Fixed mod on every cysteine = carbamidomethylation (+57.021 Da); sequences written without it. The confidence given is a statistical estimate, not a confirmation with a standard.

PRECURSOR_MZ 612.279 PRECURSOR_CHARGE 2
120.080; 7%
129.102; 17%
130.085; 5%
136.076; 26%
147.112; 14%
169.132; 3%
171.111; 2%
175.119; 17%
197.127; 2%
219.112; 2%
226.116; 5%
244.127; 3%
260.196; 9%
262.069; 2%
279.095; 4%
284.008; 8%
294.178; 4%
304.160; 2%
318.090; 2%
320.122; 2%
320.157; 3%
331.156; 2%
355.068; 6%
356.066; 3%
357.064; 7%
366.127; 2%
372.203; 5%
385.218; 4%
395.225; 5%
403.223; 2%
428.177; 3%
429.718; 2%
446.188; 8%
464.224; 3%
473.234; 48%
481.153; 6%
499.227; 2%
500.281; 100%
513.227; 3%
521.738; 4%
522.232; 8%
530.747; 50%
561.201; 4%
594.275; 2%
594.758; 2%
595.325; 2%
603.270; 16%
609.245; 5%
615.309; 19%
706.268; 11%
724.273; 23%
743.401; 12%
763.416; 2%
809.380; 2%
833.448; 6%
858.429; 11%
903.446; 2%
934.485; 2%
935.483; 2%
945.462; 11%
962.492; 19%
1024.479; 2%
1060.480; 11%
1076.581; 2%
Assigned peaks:
- y1, 175.119
- y2, 304.160
- y3, 403.223
- y4, 500.281
- y5, 615.309
- y6, 743.401
- y6^2, 372.203
- y7, 858.429
- y7^2, 429.718
- y8, 945.462
- y8^2, 473.234
- y9, 1060.480
- y9^2, 530.747
- b2, 279.095
- b3, 366.127
- b4, 481.153
- b5, 609.245
- b6, 724.273
- y3-18, 385.218
- y8-18^2, 464.224
- y9-18^2, 521.738
- y9-17^2, 522.232
- b2-17, 262.069
- b6-18, 706.268
- precursor-18^2, 603.270
- internal-PV-28, 169.132
- internal-PV, 197.127
- internal-DK, 244.127
- internal-N[+0.9840]SD, 318.090
- internal-SDK, 331.156
- internal-N[+0.9840]SDK, 446.188
- Y immonium, 136.076
Peptide call: YN[+0.9840]SDKDPVER
Confidence: 99%
Competing matches: none close
Protein match: Kinesin-like protein KIF1B (KIF1B, O60333); Species: Homo sapiens; Precursor neutral mass: 1222.543 Da; Order taken from the database: none

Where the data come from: The sample was taken from Homo sapiens. Fragmentation = HCD.